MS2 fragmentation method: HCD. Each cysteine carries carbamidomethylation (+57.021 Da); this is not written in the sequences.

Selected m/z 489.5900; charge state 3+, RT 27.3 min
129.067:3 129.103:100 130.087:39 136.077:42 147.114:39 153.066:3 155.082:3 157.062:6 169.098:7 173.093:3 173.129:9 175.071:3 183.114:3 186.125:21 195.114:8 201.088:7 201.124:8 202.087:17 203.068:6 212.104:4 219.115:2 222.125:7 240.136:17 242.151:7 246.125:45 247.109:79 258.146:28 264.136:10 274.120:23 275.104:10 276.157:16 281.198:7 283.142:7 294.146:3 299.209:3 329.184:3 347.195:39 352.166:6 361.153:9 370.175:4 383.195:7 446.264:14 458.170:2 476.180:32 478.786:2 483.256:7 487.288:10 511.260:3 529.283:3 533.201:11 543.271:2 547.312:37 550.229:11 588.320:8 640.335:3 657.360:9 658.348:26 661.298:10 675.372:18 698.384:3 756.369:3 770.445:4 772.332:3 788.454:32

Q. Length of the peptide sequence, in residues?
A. Length: 13 residues.

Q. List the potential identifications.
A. QYSDGKLQTVAEK
Reliability: confident
Next best: none close

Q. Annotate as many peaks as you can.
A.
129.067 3 n/a
129.103 100 y1-H2O
130.087 39 y1-NH3
136.077 42 immonium Y
147.114 39 y1
153.066 3 n/a
155.082 3 n/a
157.062 6 n/a
169.098 7 n/a
173.093 3 int AE-CO
173.129 9 int TV-CO
175.071 3 int SD-CO
183.114 3 int TV-H2O
186.125 21 int GK
195.114 8 n/a
201.088 7 int AE
201.124 8 int TV
202.087 17 n/a
203.068 6 int SD
212.104 4 n/a
219.115 2 n/a
222.125 7 n/a
240.136 17 n/a
242.151 7 int LQ
246.125 45 n/a
247.109 79 n/a
258.146 28 y2-H2O
264.136 10 a2
274.120 23 b2-H2O
275.104 10 b2-NH3
276.157 16 y2
281.198 7 n/a
283.142 7 n/a
294.146 3 n/a
299.209 3 int GKL
329.184 3 y3-H2O
347.195 39 y3
352.166 6 n/a
361.153 9 b3-H2O
370.175 4 n/a
383.195 7 n/a
446.264 14 y4
458.170 2 n/a
476.180 32 b4-H2O
478.786 2 n/a
483.256 7 n/a
487.288 10 y9^2+
511.260 3 b9^2+
529.283 3 n/a
533.201 11 b5-H2O
543.271 2 n/a
547.312 37 y5
550.229 11 n/a
588.320 8 y11^2+
640.335 3 n/a
657.360 9 y6-H2O
658.348 26 y6-NH3
661.298 10 b6-H2O
675.372 18 y6
698.384 3 n/a
756.369 3 n/a
770.445 4 y7-H2O
772.332 3 n/a
788.454 32 y7

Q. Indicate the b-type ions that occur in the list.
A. b9.

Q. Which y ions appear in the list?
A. y1, y2, y3, y4, y5, y6, y7, y9 and y11.

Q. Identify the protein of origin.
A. DNA damage-binding protein 1 (DDB1, Q16531), residues 852 to 864.